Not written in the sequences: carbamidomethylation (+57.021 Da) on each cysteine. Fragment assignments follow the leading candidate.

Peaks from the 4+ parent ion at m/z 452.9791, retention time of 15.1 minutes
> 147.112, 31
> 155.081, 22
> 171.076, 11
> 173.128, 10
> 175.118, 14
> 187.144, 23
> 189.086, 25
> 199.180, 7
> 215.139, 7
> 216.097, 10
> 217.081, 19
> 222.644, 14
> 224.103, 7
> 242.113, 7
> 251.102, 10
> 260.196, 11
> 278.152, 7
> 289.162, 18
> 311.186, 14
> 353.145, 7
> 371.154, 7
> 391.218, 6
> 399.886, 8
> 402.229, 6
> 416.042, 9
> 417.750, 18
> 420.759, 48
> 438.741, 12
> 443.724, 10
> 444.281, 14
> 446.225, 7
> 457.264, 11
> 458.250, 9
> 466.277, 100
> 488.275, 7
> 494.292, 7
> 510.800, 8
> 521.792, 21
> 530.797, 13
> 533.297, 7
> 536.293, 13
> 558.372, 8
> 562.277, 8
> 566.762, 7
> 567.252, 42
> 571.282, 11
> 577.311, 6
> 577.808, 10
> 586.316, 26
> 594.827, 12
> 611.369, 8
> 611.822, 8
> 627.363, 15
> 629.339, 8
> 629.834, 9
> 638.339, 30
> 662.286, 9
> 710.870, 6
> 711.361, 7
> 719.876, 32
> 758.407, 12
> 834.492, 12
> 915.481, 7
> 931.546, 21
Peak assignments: 147.112 y1, 155.081 b2, 189.086 int(SE-CO), 216.097 int(SQ), 217.081 int(SE), 222.644 y4++, 224.103 b3-H2O, 242.113 b3, 251.102 int(YS), 260.196 y2, 311.186 y8+++, 353.145 b4-H2O, 371.154 b4, 391.218 int(PRH), 417.750 y7++, 444.281 y4, 466.277 y8++, 488.275 int(PPRH), 521.792 y9-H2O++, 530.797 y9++, 586.316 y10-NH3++, 594.827 y10++, 629.339 y11-H2O++, 629.834 y11-NH3++, 638.339 y11++, 710.870 y12-H2O++, 711.361 y12-NH3++, 719.876 y12++, 834.492 y7, 931.546 y8
Match: GPSEYSQEPPRHPSLK - 99%
Mods: none
Formula: C79H121N23O26
Intensity explained: 57%
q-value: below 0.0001
Residues the ladder does not order: G1-P2, P10-H12, P13-S14

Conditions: This sample is of Arabidopsis thaliana origin. Label-free proteomics of Arabidopsis seedlings overexpressing AtYchF1 or AtRPS7 in their respective knockdown mutant backgrounds. Lines expressing interaction-deficient mutant forms are included to assess the functional significance of the YchF1–RPS7 interaction, with Columbia wild type as a control. The sample: material: whole seedlings; time: 11 days old. The enzyme used for digestion was trypsin. Mass spectrometer: Orbitrap Fusion Lumos. Fragmentation method: HCD.